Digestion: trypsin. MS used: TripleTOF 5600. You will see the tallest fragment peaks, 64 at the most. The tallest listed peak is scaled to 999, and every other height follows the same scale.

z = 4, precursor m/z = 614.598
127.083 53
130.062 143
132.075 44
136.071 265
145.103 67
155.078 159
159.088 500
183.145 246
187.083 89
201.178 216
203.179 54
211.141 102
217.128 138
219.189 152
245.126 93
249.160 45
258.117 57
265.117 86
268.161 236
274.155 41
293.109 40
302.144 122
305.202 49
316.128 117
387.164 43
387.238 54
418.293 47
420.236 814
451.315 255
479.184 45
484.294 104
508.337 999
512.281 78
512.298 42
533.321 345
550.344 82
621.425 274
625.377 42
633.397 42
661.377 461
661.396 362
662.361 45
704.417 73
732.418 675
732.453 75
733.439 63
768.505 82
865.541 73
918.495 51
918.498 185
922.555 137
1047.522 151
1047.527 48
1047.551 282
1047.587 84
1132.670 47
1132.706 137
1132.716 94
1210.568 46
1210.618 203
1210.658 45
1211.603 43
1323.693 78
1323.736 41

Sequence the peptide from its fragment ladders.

Precursor m/z = 614.598, charge = 4+, neutral mass = 2454.363 Da.

y ladder, starting at 19.018 for water plus a proton, read from the C-terminus:
y1 451.315: +432.297 = K(+304.21)
y2 508.337: +57.022 = G
y3 621.425: +113.088 = L/I
y4 768.505: +147.080 = F
y5 865.541: +97.036 = P
y6 922.555: +57.014 = G
y8 1132.706: +210.151 = a gap consistent with L/I + P
Interval from the last y ion to the full peptide (MH+): 1322.66 = an unassigned stretch

b ions read from the N-terminal end; the starting point is a proton (1.007):
b1 420.236: +419.229 = D with the terminal +304.21
b2 533.321: +113.085 = L/I
b3 661.377: +128.056 = Q
b4 732.418: +71.041 = A
b5 918.498: +186.080 = W
b6 1047.551: +129.053 = E
b7 1210.618: +163.067 = Y
b8 1323.693: +113.075 = L/I

Result: (+304.21)-DLQAWEYL[210.151]GPFLGK(+304.21), incomplete where a mass is shown. Any L could be I.

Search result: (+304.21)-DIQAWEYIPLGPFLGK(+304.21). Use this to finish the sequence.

- PL: calculated 210.137, observed 210.151
The peptide's calculated mass is 2454.377 Da.

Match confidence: secure
Peaks accounted for:
* 508.337 = y2+
* 420.236 = b1+
* 732.418 = b4+
* 661.377 = b3+
* 533.321 = b2+
* 1047.551 = b6+
* 621.425 = y3+
* 451.315 = y1+
* 1210.618 = b7+
* 918.498 = b5+
* 922.555 = y6+
* 1132.706 = y8+
* 316.128 = WE internal
* 245.126 = PF internal
* 768.505 = y4+
* 1323.693 = b8+
* 865.541 = y5+
* 387.164 = AWE internal
* 633.397 = a3+